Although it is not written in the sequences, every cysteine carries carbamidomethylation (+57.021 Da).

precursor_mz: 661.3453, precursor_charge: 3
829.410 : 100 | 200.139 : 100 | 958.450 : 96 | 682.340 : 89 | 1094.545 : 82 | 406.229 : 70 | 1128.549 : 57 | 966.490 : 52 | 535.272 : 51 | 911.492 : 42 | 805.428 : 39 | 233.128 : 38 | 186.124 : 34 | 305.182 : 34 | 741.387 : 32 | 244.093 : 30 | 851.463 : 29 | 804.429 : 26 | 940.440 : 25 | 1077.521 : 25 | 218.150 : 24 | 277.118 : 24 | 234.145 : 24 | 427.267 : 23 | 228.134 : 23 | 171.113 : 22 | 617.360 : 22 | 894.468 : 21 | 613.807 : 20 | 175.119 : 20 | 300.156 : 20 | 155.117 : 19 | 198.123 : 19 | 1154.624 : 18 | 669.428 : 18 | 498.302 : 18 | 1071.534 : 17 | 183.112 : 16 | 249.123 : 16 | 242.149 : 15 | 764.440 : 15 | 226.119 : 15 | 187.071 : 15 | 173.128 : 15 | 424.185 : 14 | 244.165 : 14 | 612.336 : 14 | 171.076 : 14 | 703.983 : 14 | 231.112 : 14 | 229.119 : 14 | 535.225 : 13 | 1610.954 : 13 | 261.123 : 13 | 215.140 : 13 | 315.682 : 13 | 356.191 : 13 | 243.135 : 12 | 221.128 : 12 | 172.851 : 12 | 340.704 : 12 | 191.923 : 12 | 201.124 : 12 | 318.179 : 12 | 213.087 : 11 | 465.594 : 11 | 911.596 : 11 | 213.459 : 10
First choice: GKQLADQLGLEFFETSAK, secure
Molecular formula: C89H140N22O29 | Explained intensity: 57% | Bond coverage: 13 of 17
Peak labels: int. LG = 171.11, b2+ = 186.12, int. AD = 187.07, y2-H2O+ = 200.14, y2-NH3+ = 201.12, int. LE-CO = 215.14, y2+ = 218.15, int. QL = 242.15, int. LE = 243.14, int. DQ = 244.09, int. EF-CO = 249.12, int. EF = 277.12, int. LAD = 300.16, y3+ = 305.18, y4+ = 406.23, int. EFF = 424.19, b4+ = 427.27, b5+ = 498.30, y5+ = 535.27, y6+ = 682.34, b7+ = 741.39, y7+ = 829.41, b9-NH3+ = 894.47, b9+ = 911.49, y8-H2O+ = 940.44, y8+ = 958.45, y9+ = 1071.53, y10+ = 1128.55

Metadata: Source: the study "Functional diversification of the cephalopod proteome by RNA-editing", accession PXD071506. Species in the dataset: Homo sapiens and Doryteuthis pealeii. Digestion was done with trypsin. The peptide ions were fragmented by HCD; the mass spectrometer was Orbitrap Exploris 480.